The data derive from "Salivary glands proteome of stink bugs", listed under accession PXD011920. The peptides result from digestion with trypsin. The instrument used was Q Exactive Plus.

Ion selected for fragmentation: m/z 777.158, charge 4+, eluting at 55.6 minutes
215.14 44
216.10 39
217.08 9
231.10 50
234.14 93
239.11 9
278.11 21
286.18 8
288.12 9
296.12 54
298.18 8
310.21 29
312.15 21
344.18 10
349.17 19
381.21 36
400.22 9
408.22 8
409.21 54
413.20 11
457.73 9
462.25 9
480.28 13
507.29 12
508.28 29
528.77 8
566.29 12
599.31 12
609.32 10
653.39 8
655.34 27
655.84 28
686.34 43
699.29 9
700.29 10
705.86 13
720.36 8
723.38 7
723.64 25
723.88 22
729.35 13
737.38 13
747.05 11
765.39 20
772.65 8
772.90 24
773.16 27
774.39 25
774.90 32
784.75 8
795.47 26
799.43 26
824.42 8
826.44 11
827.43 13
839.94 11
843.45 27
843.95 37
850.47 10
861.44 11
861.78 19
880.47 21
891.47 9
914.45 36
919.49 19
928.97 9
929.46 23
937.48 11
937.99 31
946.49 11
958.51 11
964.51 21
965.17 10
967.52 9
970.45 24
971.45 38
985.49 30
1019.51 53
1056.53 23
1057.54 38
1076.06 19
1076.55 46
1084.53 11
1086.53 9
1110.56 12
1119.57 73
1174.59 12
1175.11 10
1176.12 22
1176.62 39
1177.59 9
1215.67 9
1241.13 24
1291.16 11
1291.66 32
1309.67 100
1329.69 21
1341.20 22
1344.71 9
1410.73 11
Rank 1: QSPLVTELSLYDIVHTPGVAADLSHIDSK (99%)
Mods: none | Explained intensity: 65% | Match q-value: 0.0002
Peaks accounted for: 216.10 = b2; 231.10 = TE internal; 234.14 = y2; 239.11 = HT internal; 296.12 = b3-NH3; 298.18 = SPL internal; 310.21 = PLV internal; 344.18 = TEL internal; 349.17 = y3; 400.22 = y7^2; 408.22 = b4-H2O; 409.21 = b4-NH3; 457.73 = y8^2; 462.25 = y4; 507.29 = b5-H2O; 508.28 = b5-NH3; 528.77 = y10^2; 599.31 = y5; 609.32 = b6-NH3; 653.39 = PLVTEL internal; 655.34 = y13^2; 655.84 = y13^2 13C; 686.34 = y6; 705.86 = y14^2; 723.38 = y27^4; 737.38 = b7-H2O; 765.39 = y15-H2O^2; 772.65 = parent-H2O^4; 772.90 = parent-NH3^4; 773.16 = parent-NH3^4 13C; 774.39 = y15^2; 774.90 = y15^2 13C; 799.43 = y7; 827.43 = y23^3; 839.94 = b15-NH3^2; 850.47 = b8-H2O; 880.47 = y17^2; 914.45 = y8; 928.97 = y18-H2O^2; 929.46 = y18-NH3^2; 937.48 = b9-H2O; 937.99 = y18^2; 985.49 = y9; 1019.51 = y19^2; 1056.53 = y10; 1076.06 = y20^2; 1076.55 = y20^2 13C; 1110.56 = y21-H2O^2; 1119.57 = y21^2; 1176.12 = y22^2; 1176.62 = y22^2 13C; 1291.16 = y24^2; 1291.66 = y13-H2O; 1309.67 = y13; 1410.73 = y14